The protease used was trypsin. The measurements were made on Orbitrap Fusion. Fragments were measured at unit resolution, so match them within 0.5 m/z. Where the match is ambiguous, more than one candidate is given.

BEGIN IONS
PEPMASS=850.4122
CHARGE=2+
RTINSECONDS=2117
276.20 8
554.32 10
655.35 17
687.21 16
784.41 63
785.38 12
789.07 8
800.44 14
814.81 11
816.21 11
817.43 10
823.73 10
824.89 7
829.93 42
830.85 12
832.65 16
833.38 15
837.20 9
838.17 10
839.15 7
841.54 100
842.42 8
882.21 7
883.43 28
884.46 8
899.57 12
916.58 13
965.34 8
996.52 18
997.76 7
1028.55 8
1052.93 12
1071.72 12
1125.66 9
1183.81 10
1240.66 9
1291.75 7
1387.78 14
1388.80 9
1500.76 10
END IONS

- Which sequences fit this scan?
  QAIFDELVETYDTR
P(correct): 99%

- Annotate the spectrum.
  {"276.20": "y2", "554.32": "y4", "655.35": "y5", "784.41": "y6", "883.43": "y7", "996.52": "y8", "1125.66": "y9", "1240.66": "y10", "1387.78": "y11", "1500.76": "y12", "916.58": "b8", "687.21": "b6-NH3", "800.44": "b7-NH3", "899.57": "b8-NH3", "1028.55": "b9-NH3", "1291.75": "b11-H2O", "841.54": "precursor-H2O(2+)", "785.38": "y6 13C", "884.46": "y7 13C", "1388.80": "y11 13C"}

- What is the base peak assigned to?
  m/z 841.54 corresponds to precursor-H2O(2+), i.e. the whole peptide after loss of water.

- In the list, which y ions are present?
  y2, y4, y5, y6, y7, y8, y9, y10, y11 and y12.

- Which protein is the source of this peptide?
  Helix-turn-helix domain containing protein (PTZ04_09240, A0ABT5UPU4), residues 47 to 60 (not unique: other genes encoding it, 1).

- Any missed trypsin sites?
  None were missed.